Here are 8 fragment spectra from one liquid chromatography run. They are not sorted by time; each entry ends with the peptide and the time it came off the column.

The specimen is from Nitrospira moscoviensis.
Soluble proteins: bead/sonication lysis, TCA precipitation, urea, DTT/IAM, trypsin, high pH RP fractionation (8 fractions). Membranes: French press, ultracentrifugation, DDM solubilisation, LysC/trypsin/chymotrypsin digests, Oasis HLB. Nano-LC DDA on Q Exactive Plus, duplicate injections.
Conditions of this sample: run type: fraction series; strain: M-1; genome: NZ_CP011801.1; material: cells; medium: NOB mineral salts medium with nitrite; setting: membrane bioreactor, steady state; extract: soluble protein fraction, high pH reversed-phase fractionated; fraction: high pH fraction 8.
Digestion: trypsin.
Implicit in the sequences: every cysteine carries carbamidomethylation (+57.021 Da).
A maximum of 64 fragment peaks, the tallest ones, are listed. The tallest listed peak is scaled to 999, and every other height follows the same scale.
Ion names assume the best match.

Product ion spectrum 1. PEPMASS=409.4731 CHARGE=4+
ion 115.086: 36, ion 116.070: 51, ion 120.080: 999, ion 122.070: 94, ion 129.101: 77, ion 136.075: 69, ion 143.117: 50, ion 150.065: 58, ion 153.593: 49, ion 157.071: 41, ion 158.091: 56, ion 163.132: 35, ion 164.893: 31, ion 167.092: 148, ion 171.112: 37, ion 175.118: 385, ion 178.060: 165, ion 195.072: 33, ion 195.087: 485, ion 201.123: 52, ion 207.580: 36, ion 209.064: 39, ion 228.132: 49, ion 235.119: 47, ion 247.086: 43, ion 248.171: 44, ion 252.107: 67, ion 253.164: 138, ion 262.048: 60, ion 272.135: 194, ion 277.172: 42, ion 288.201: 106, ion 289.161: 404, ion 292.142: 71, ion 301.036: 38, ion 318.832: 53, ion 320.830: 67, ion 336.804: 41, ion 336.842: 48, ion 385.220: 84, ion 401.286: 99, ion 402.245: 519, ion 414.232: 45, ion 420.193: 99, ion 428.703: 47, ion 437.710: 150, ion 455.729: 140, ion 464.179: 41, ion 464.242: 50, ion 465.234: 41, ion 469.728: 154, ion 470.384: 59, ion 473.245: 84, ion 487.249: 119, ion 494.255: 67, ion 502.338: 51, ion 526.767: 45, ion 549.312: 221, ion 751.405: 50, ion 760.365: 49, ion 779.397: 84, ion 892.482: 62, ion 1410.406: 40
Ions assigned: 175.12 -> y1+ +R, 289.16 -> y2+ +N, 402.25 -> y3+ +L, 549.31 -> y4+ +F, 195.09 -> b2+ +GH, 252.11 -> b3+ +G, 437.71 -> b8++, 292.14 -> b8+++, 487.25 -> b9++ +V, 158.09 -> y1-NH3+, 272.14 -> y2-NH3+, 385.22 -> y3-NH3+, 428.70 -> b8-H2O++, 167.09 -> a2+, 143.12 -> int(GI-CO), 171.11 -> int(GI), 228.13 -> int(LN), 120.08 -> imm(F)
Likeliest peptide: GHGIKEHDVLFLNR
ID confidence: secure
Close rivals: none close
Recorded at 36.9 min

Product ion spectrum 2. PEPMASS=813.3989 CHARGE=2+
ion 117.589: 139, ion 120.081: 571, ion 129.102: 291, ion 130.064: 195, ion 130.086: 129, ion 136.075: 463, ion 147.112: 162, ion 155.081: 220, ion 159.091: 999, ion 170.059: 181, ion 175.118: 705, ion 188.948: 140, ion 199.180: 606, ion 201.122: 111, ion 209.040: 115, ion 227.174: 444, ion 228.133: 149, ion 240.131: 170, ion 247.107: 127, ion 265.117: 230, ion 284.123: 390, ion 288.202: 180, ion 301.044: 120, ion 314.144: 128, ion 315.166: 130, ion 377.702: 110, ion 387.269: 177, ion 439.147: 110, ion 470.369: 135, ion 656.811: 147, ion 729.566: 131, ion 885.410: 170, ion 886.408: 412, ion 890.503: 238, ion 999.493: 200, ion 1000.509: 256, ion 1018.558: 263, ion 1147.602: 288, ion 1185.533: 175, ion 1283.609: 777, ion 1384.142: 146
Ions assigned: 175.12 -> y1+ +R, 288.20 -> y2+ +I, 387.27 -> y3+ +V, 890.50 -> y7+, 1018.56 -> y8+ +Q, 1147.60 -> y9+ +E, 265.12 -> a2+, 120.08 -> imm(F), 136.08 -> imm(Y), 159.09 -> imm(W)
Likeliest peptide: EYWEQNEFLVIR
ID confidence: secure
Close rivals: none close
Recorded at 85.0 min

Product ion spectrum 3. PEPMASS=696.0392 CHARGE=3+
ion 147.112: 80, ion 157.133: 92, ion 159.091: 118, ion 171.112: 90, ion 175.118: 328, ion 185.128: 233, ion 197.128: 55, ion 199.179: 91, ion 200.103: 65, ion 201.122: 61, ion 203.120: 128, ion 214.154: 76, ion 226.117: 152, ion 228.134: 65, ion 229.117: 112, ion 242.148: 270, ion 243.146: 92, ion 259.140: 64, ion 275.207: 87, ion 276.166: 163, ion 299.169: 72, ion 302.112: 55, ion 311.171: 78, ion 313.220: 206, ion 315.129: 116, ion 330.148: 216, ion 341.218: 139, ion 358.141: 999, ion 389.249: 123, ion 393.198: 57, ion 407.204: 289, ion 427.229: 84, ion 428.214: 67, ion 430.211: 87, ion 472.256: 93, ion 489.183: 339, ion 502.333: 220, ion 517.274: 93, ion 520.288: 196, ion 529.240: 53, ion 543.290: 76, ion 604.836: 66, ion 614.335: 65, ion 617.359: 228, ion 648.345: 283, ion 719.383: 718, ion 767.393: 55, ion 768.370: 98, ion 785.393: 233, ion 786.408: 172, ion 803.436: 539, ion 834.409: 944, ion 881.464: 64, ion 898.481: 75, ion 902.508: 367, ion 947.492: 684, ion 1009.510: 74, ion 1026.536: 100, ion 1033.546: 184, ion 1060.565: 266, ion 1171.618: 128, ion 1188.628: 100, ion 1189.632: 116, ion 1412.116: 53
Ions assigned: 175.12 -> y1+ +R, 276.17 -> y2+ +T, 407.20 -> y3+ +M, 520.29 -> y4+ +I, 648.35 -> y5+ +Q, 719.38 -> y6+ +A, 834.41 -> y7+ +D, 947.49 -> y8+ +L, 1060.57 -> y9+ +I, 1188.63 -> y10+ +Q, 185.13 -> b2+ +LA, 242.15 -> b3+ +G, 341.22 -> b4+ +V, 472.26 -> b5+ +M, 543.29 -> b6+ +A, 614.34 -> b7+ +A, 785.39 -> b9+ +NG, 898.48 -> b10+ +L, 1026.54 -> b11+ +Q, 259.14 -> y2-NH3+, 1171.62 -> y10-NH3+, 768.37 -> b9-NH3+, 1009.51 -> b11-NH3+, 157.13 -> a2+, 214.15 -> a3+, 313.22 -> a4+, 171.11 -> int(GL), 200.10 -> int(AQ), 201.12 -> int(LD-CO), 228.13 -> int(AGV), 229.12 -> int(LD), 299.17 -> int(GLQ), 315.13 -> int(DAQ), 428.21 -> int(LDAQ), 1189.63 -> y10+ 13C
Likeliest peptide: LAGVMAANGLQILDAQIMTR
ID confidence: secure
Close rivals: none close
Recorded at 98.0 min

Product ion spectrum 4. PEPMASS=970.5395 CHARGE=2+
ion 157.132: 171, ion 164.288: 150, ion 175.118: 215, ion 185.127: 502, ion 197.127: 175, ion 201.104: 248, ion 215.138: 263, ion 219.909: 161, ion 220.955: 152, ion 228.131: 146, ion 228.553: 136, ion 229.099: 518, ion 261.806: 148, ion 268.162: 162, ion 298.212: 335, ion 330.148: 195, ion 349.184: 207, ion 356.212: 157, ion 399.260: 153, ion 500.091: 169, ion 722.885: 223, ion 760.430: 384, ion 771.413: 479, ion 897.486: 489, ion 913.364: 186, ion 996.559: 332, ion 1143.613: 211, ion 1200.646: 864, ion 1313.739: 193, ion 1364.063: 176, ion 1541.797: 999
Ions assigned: 175.12 -> y1+ +R, 349.18 -> y3+ +SS, 760.43 -> y7+, 897.49 -> y8+ +H, 996.56 -> y9+ +V, 1143.61 -> y10+ +F, 1200.65 -> y11+ +G, 1313.74 -> y12+ +I, 722.89 -> y13++ +M, 1541.80 -> y14+ +P, 771.41 -> y14++, 185.13 -> b2+ +LA, 298.21 -> b3+ +I, 399.26 -> b4+ +T, 157.13 -> a2+, 197.13 -> int(IT-H2O), 201.10 -> int(PM-CO), 215.14 -> int(IT), 229.10 -> int(PM), 330.15 -> int(TPM)
Likeliest peptide: LAITPMIGFVHGQLLSSR
ID confidence: secure
Close rivals: none close
Recorded at 86.2 min

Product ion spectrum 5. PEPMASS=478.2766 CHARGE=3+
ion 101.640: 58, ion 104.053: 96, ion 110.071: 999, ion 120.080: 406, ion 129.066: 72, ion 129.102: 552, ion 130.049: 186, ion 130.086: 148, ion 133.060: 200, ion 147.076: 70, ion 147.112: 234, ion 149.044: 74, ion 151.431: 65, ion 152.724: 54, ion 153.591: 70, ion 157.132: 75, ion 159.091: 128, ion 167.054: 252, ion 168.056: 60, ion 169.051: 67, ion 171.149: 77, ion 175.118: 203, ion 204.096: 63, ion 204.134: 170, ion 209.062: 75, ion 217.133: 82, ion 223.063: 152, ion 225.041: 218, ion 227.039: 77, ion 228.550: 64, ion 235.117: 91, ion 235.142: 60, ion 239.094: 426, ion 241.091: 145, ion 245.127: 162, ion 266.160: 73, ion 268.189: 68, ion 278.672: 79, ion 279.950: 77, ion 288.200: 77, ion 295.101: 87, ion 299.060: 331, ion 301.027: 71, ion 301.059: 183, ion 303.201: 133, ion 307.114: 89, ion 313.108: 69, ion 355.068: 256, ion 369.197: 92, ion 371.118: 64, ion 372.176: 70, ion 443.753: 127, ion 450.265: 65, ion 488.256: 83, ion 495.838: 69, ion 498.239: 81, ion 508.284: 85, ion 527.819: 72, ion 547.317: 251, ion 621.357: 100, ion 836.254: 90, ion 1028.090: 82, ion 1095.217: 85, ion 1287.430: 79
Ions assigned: 147.11 -> y1+ +K, 204.13 -> y2+ +G, 303.20 -> y3+ +V, 450.27 -> y4+ +F, 547.32 -> y5+ +P, 266.16 -> b2+ +HK, 443.75 -> b7++, 129.10 -> y1-H2O+, 130.09 -> y1-NH3+, 110.07 -> imm(H), 120.08 -> imm(F), 159.09 -> imm(W)
Likeliest peptide: HKVVVWHPFVGK
ID confidence: secure
Close rivals: none close
Recorded at 35.0 min

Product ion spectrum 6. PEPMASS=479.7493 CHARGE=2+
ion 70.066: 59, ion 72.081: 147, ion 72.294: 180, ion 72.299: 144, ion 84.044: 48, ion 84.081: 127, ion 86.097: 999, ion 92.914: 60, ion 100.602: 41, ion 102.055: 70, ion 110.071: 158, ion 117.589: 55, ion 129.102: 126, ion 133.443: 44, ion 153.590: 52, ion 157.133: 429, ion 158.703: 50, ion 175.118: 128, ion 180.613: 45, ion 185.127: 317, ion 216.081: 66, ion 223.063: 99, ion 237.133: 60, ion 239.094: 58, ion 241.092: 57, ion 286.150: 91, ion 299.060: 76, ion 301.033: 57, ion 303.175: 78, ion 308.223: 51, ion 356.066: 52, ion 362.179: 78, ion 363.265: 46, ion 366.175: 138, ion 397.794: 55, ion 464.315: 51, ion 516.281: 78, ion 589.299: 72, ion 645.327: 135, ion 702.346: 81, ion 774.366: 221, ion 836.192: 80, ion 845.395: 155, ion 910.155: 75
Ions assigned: 175.12 -> y1+ +R, 303.18 -> y2+ +Q, 516.28 -> y4+ +NV, 645.33 -> y5+ +E, 774.37 -> y6+ +E, 845.40 -> y7+ +A, 185.13 -> b2+ +LA, 286.15 -> y2-NH3+, 157.13 -> a2+, 72.08 -> imm(V), 84.04 -> imm(E-H2O), 86.10 -> imm(L/I), 102.06 -> imm(E)
Likeliest peptide: LAEENVQR
ID confidence: secure
Close rivals: none close
Recorded at 12.1 min

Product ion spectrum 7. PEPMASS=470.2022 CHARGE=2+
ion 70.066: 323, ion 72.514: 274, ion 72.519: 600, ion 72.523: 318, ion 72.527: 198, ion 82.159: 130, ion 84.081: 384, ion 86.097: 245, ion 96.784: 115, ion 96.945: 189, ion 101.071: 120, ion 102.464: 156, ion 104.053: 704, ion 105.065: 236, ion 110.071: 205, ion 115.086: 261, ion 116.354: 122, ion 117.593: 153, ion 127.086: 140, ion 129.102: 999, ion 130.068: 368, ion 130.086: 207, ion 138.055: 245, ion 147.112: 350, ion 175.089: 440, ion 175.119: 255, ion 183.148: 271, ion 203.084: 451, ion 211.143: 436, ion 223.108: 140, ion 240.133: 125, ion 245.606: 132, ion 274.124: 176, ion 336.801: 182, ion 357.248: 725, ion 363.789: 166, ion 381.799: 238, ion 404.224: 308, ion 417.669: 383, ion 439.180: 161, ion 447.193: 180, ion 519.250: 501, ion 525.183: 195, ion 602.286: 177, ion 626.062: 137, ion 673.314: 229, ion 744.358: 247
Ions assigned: 175.12 -> y1+ +R, 404.22 -> y4+ +GAT, 519.25 -> y5+ +D, 203.08 -> b2+ +MA, 274.12 -> b3+ +A, 602.29 -> y6-CH4SO+, 744.36 -> y8-CH4SO+, 175.09 -> a2+, 104.05 -> imm(M)
Likeliest peptide: MAAM[Oxidation]DGATR
ID confidence: secure
Close rivals: none close
Recorded at 5.0 min

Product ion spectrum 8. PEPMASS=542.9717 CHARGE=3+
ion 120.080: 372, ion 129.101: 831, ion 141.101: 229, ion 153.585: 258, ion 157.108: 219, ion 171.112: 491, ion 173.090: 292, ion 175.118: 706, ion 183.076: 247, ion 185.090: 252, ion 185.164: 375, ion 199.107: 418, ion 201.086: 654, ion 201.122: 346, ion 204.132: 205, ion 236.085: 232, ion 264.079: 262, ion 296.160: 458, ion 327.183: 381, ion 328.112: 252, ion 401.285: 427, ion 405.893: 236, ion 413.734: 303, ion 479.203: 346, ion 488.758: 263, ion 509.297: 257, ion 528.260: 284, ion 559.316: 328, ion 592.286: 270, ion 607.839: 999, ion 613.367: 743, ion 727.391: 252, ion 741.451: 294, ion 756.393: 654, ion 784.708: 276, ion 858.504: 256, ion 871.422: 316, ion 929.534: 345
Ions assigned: 175.12 -> y1+ +R, 401.29 -> y3+ +LL, 613.37 -> y5+ +PD, 741.45 -> y6+ +K, 929.53 -> y8+ +ST, 559.32 -> y10++ +TS, 607.84 -> y11++ +P, 201.09 -> b2+ +EA, 157.11 -> y1-H2O+, 183.08 -> b2-H2O+, 296.16 -> b3-H2O+, 173.09 -> a2+
Likeliest peptide: EAIVPTSSTKPDLLR
ID confidence: secure
Close rivals: none close
Recorded at 45.8 min